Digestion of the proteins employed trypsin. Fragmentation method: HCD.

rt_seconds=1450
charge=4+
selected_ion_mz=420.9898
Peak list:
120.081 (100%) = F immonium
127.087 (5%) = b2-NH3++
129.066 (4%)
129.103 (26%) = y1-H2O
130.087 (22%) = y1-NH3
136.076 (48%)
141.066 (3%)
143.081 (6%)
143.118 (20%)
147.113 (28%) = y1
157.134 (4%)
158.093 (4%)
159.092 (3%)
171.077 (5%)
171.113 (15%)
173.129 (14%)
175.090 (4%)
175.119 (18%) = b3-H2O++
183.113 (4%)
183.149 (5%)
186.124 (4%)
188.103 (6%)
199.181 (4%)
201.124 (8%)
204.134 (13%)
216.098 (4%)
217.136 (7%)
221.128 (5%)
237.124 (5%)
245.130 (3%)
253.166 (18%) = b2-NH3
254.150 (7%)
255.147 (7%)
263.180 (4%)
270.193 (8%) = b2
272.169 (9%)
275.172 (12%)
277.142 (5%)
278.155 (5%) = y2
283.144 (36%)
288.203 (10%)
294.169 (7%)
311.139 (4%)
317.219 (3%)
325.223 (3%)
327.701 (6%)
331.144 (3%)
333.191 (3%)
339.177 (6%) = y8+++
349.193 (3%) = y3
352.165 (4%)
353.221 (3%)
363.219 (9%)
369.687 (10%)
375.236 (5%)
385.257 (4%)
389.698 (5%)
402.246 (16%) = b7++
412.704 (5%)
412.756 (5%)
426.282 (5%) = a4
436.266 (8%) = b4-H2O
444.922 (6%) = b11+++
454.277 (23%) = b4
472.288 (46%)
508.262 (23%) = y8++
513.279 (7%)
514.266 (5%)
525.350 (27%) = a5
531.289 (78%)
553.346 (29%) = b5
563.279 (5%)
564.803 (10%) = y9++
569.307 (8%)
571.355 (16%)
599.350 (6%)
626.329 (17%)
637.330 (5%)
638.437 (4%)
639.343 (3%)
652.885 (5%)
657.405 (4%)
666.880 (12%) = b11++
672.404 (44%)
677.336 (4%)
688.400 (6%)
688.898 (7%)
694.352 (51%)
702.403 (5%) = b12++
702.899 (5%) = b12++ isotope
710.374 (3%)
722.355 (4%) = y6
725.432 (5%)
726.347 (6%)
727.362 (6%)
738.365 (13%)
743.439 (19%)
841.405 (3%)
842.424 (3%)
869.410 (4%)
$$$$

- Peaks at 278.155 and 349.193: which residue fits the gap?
  Peak-to-peak difference 71.038; matches alanine (A), residue mass 71.037.

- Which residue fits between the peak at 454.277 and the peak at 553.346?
  Subtraction gives 99.069, which matches the residue mass of valine (V) (99.068).

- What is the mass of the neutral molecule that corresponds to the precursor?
  Evaluating 4 × (m/z − 1.00728) gives 1679.930 Da.

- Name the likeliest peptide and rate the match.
  IRPSVIHRPFEAMK [firm, 99%]

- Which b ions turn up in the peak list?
  b2, b4, b5, b7, b11 and b12.

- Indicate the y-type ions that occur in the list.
  y1, y2, y3, y6, y8 and y9.

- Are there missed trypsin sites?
  It has none.